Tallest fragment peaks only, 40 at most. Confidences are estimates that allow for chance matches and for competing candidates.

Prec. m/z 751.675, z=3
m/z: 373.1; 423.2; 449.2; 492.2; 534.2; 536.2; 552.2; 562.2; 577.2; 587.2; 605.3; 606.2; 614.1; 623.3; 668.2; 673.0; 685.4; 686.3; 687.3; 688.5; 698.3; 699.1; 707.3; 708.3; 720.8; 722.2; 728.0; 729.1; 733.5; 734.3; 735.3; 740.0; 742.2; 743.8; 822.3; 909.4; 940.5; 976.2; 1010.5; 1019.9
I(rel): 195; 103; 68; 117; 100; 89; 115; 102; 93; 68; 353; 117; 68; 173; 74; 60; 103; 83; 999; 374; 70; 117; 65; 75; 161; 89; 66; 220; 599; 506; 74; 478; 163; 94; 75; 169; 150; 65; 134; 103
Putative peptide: QSSAPDKAAEGNSTSSTTEQEK 0.90
PTMs: none; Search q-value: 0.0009; Source protein: Iron complex transport system substrate-binding protein (HNR31_001418, A0A7V9Z5X2); Position in protein: 25-46; Residues the ladder does not order: Q1-S2, P5-S13, S16-K22
Identified fragments:
  909.4 y8
  940.5 y18 2+
  1010.5 y9
  1019.9 y20 2+
  822.3 y7
  707.3 b15-H2O 2+
  976.2 y19 2+
  673.0 b14 2+

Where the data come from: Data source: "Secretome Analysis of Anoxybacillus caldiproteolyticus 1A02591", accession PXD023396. The origin of the sample is Thermaerobacillus caldiproteolyticus. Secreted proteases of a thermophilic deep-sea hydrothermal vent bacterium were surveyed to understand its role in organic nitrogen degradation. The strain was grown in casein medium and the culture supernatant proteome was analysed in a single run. Conditions of this sample: strain: 1A02591; material: culture supernatant (secretome); medium: casein medium (0.3% casein, 0.2% yeast extract, artificial seawater, pH 7.5); time: 12 h growth at 55°C; extract: TCA/acetone precipitated proteins, trypsin digest; genome: JAEILW000000000. Enzyme used for proteolysis: trypsin. Mass spectrometer LTQ Orbitrap Elite, fragmentation CID. The fragment scans are low resolution (about ±0.5 m/z).